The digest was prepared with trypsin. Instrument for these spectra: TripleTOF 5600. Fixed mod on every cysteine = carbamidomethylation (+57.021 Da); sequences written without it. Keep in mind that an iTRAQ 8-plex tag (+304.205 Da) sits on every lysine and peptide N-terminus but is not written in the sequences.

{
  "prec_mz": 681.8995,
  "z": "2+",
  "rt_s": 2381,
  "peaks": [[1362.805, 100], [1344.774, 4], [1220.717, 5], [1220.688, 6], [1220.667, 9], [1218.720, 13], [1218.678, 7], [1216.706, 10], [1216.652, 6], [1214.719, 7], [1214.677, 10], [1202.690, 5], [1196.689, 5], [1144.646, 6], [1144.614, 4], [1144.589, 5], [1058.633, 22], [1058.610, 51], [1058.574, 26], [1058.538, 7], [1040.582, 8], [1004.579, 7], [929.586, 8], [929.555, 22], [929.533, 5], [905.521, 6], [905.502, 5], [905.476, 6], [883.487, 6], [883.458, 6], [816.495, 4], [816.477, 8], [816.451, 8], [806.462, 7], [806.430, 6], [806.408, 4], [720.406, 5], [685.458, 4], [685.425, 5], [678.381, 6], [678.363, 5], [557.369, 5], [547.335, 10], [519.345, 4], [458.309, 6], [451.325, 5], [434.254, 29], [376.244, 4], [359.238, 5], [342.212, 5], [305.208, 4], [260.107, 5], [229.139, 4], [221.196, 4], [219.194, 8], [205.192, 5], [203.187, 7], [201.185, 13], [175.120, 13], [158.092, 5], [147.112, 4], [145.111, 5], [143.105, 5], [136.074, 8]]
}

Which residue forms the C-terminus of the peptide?
Arginine (R).

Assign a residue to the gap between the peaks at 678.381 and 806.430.
Here the gap is 128.049, a match for glutamine (Q) with its residue mass of 128.059.

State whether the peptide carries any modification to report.
No, nothing to report.

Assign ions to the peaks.
y1-NH3	158.092
y1	175.120
y3-NH3	342.212
y3	359.238
b1	434.254
y4	458.309
a2	519.345
b2	547.335
y5	557.369
b3	678.381
y6	685.425
b4	806.430
y7	816.477
b5	905.502
y8	929.555
b6	1004.579
p	1362.805

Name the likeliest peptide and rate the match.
{"ELMQVVLAR": "99%"}